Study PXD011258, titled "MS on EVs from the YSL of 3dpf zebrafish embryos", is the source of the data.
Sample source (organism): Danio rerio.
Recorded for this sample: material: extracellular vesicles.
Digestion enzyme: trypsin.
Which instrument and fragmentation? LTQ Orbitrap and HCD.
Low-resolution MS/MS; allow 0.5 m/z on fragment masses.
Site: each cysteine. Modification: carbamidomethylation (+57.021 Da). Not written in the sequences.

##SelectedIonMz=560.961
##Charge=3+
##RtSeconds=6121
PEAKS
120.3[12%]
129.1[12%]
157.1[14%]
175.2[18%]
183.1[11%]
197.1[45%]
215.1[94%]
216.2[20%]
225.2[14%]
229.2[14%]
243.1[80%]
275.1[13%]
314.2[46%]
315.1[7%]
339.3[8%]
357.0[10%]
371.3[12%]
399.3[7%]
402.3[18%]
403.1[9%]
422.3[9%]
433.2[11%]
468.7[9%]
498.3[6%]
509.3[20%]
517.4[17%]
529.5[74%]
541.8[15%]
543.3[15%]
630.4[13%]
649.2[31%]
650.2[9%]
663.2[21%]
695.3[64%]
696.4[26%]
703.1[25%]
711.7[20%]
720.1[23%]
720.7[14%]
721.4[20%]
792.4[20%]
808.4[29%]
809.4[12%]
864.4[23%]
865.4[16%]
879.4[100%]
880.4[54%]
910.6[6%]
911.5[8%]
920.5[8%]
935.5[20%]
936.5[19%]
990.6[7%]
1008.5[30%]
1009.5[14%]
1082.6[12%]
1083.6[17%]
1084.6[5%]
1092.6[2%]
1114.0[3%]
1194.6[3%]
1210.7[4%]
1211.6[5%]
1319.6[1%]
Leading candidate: (pyro)-QEDIEEQIDLKPLK, probable, 85%
Chemical formula: C74H121N17O27 | From protein: Uncharacterized protein (LOC100149352, A0ACD6B817) | Residues: 21-34 | Stretches of unproven order: Q1-E2, D3-E5, E6-P12, L13-K14
Assigned peaks: 1083.6 y9, 721.4 y12(2+), 711.7 b12(2+), 129.1 y1-H2O, 1194.6 y10-H2O, 243.1 y4(2+) or y2-NH3, 357.0 y3 or y6(2+), 663.2 y11(2+) or b11(2+), 1084.6 y9 M+1